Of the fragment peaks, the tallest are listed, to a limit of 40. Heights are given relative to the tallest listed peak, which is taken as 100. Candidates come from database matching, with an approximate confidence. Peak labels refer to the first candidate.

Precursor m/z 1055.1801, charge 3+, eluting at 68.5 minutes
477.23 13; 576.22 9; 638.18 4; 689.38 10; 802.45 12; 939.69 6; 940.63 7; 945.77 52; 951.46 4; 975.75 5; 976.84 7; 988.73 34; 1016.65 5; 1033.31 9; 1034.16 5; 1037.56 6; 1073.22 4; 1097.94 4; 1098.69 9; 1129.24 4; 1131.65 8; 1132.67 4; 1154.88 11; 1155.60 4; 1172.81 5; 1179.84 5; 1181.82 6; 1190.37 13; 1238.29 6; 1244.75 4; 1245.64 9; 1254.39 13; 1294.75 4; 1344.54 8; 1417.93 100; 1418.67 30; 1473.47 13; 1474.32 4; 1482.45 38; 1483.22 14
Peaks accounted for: y(5) (477.23) | y(6) (576.22) | y(7) (689.38) | y(8) (802.45) | y(10) (1016.65) | y(11) (1131.65) | y(12) (1244.75) | y(18)²⁺ (940.63) | y(20)²⁺ (1033.31) | y(21)²⁺ (1097.94) | y(22)²⁺ (1154.88) | y(23)²⁺ (1190.37) | y(24)²⁺ (1254.39) | y(27)²⁺ (1417.93) | y(27)³⁺ (945.77) | y(28)²⁺ (1482.45) | y(28)³⁺ (988.73) | b(23)²⁺ (1238.29) | b(24)²⁺ (1294.75) | b(25)²⁺ (1344.54) | y(28)-H2O²⁺ (1473.47) | y(11) iso1 (1132.67)
Best match: TVEPTEQALEDAGYDKGDIDDVILVGGSTR, very high, 99%
Molecular formula: C134H215N35O53; Calculated monoisotopic mass: 3162.5204 Da; Organism: Haloferax volcanii

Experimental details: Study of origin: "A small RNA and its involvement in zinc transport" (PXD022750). Sample species: Haloferax volcanii. Sample conditions: strain: H66; genotype: wild type; material: cells; extract: cytosolic fraction; medium: Hv-Ca medium with uracil; time: exponential phase (OD650 0.6-0.74). For digestion, trypsin was used. Instrument and fragmentation method: LTQ Orbitrap Velos, CID. The fragment scans are low resolution (about ±0.5 m/z).